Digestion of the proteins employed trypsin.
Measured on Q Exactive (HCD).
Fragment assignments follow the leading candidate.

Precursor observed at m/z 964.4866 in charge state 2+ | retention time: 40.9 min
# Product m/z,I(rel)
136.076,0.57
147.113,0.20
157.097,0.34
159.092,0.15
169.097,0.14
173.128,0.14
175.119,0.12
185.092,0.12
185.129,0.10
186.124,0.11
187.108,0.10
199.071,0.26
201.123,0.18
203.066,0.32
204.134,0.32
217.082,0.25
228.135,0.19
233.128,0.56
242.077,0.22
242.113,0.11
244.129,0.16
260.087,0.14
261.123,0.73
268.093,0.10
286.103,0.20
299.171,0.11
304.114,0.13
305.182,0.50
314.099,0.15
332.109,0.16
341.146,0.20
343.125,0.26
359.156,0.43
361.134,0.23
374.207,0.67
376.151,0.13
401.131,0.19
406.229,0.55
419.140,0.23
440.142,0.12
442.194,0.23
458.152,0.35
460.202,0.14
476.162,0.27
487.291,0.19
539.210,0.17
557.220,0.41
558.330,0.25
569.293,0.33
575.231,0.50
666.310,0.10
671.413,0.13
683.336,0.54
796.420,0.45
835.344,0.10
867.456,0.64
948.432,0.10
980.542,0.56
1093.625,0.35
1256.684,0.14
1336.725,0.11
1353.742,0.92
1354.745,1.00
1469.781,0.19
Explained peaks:
147.113  y1 +K
204.134  y2 +G
305.182  y3 +T
406.229  y4 +T
569.293  y5 +Y
683.336  y6 +N
796.420  y7 +L
867.456  y8 +A
980.542  y9 +L
1093.625  y10 +L
1256.684  y11 +Y
1353.742  y12 +P
157.097  b2 +VG
244.129  b3 +S
359.156  b4 +D
460.202  b5 +T
575.231  b6 +D
835.344  b8 +PY
948.432  b9 +L
186.124  y2-H2O
187.108  y2-NH3
666.310  y6-NH3
1336.725  y12-NH3
341.146  b4-H2O
442.194  b5-H2O
557.220  b6-H2O
185.129  internal LA
199.071  internal DT-H2O
203.066  internal SD
217.082  internal DT
228.135  internal LN
233.128  internal PY-CO
242.077  internal GSD-H2O
260.087  internal GSD
261.123  internal PY
286.103  internal SDT-H2O
299.171  internal ALN
304.114  internal SDT
314.099  internal DTD-H2O
332.109  internal DTD
361.134  internal GSDT
374.207  internal PYL
376.151  internal DPY
419.140  internal SDTD
487.291  internal PYLL
558.330  internal PYLLA
671.413  internal PYLLAL
136.076  imm. Y
1354.745  y12 isotope
Possible peptides:
#1 VGSDTDPYLLALNYTTGK [99%]
Modifications: none; Explained intensity: 86%; Bond coverage: 16 of 17; Observed mass: 1926.959 Da